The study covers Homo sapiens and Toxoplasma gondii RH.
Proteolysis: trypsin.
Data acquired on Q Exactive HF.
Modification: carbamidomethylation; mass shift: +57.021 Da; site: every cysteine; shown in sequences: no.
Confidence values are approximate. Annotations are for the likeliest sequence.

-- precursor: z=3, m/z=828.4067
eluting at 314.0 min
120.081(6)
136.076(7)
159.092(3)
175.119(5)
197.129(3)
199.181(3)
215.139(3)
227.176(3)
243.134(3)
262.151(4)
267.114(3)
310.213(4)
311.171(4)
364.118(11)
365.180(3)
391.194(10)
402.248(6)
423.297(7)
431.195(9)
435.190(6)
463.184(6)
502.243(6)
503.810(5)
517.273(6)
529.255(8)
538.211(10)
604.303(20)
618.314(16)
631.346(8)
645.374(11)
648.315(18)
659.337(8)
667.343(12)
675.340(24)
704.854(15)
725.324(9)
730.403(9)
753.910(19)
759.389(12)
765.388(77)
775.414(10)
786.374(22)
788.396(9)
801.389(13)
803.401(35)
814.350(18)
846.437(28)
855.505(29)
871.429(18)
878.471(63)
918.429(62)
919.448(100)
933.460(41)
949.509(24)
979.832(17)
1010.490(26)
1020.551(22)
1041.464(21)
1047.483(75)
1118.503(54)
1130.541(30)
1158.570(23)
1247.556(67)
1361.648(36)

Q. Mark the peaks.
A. y1 +R = 175.12 | y2 +S = 262.15 | y3 +E = 391.19 | y5 +NV = 604.30 | y6 +A = 675.34 | y7 +Q = 803.40 | y8 +D = 918.43 | y9 +E = 1047.48 | y10 +A = 1118.50 | y11 +E = 1247.56 | b4 = 538.21 | b6 +IY = 814.35 | b8 +PV = 1010.49 | y7-NH3 = 786.37 | b3-H2O = 463.18 | a2 = 267.11 | PVL internal = 310.21 | PVLL internal = 423.30 | immonium Y = 136.08 | immonium W = 159.09

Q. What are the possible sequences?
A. MYWGIYPVLLEAEDQANVESR
Assignment confidence: firm, 99%
Next best: none